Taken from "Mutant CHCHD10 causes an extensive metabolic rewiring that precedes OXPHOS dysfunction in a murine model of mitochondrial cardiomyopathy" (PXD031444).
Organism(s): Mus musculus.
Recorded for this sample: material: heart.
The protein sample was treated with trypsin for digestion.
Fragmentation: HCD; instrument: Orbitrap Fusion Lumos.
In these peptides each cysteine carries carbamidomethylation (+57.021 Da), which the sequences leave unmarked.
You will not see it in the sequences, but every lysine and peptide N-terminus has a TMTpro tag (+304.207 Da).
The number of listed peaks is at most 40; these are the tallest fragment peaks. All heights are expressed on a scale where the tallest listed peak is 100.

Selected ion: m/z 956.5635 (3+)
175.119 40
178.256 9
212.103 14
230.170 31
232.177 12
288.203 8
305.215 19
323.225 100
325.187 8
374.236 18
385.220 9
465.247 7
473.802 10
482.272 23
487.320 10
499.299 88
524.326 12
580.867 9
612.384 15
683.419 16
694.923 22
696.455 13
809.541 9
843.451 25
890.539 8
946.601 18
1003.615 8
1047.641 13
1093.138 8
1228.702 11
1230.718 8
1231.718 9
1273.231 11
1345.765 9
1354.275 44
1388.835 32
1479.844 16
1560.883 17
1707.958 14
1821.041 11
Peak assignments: none made
Rank 1: none found
Measured neutral mass: 2866.669 Da